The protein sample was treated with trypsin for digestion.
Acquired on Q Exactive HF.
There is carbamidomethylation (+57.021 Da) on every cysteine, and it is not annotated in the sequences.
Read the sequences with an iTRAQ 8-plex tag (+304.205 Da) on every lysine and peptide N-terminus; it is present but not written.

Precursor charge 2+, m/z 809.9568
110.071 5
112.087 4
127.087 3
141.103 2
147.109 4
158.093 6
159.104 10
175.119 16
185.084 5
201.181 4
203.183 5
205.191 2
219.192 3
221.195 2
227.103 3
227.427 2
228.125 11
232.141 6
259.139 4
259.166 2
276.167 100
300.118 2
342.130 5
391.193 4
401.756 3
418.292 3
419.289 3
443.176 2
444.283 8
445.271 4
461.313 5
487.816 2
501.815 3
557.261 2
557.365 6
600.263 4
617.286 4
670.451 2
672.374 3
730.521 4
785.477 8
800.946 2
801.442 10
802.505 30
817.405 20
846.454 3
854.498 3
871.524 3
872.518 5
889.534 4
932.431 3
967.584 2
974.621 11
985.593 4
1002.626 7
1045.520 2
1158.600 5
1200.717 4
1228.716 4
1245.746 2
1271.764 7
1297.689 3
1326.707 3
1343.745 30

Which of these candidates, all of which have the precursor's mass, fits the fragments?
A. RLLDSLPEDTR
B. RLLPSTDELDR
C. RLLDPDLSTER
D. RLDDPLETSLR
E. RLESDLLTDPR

Answer: A
Matched b and y ions stand at 17 for A, 5 for B, 7 for C, 4 for D and 4 for E.

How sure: high
What each peak is: y2 at 276.167, b9 at 1343.745, b4 at 802.505, y7 at 817.405, y1 at 175.119, p-NH3^2 at 801.442, b4-NH3 at 785.477, b6 at 1002.626, y1-NH3 at 158.093, b2-NH3 at 557.365, internal-PED at 342.130, y10 at 1158.600, b1 at 461.313, b5-NH3 at 872.518, b5^2 at 445.271, y5-NH3 at 600.263, y2-NH3 at 259.139, b5 at 889.534, y5 at 617.286, y3 at 391.193, b6-NH3 at 985.593, b8 at 1228.716, a8 at 1200.717, imm. R-NH3 at 112.087, b9^2 at 672.374, b9-NH3 at 1326.707, b6^2 at 501.815, b5-H2O at 871.524, y8 at 932.431, internal-PE at 227.103, b3-NH3 at 670.451, p-H2O^2 at 800.946, internal-PEDT at 443.176, y9 at 1045.520